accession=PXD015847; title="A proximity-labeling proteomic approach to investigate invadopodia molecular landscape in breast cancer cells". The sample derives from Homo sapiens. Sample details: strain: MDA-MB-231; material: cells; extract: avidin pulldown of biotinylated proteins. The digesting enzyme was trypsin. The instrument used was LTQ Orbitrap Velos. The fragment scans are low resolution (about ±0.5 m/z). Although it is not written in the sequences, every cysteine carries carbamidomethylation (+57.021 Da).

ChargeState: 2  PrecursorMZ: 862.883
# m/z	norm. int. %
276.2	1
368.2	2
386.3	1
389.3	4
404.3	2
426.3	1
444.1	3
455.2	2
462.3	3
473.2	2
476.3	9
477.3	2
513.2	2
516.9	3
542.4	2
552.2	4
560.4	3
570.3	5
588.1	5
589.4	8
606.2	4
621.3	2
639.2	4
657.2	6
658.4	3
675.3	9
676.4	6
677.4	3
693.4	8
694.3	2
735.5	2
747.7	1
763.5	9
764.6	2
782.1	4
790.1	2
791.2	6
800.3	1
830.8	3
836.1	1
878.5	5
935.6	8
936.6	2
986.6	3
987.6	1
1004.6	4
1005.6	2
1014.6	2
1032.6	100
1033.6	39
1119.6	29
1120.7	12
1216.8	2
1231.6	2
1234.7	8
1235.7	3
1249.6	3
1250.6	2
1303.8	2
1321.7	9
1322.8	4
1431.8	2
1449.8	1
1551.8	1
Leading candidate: SNSWMGSQGPM[+15.9949]SQRR
Reliability: probable
PTMs: oxidation on M11 | Chemical formula: C68H109N25O24S2 | Share of listed intensity explained: 61% | Bonds covered: 4 of 14 | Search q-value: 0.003 | Measured neutral mass: 1723.751 Da
Ions assigned:
693.4 → y5
1119.6 → y10
560.4 → y10++
606.2 → b5
878.5 → b8
935.6 → b9
1032.6 → b10
675.3 → y5-H2O
589.4 → b5-NH3
1014.6 → b10-H2O
1249.6 → b12-NH3
1004.6 → a10
694.3 → y5 iso1
936.6 → b9 iso1
1033.6 → b10 iso1
1120.7 → y10 iso1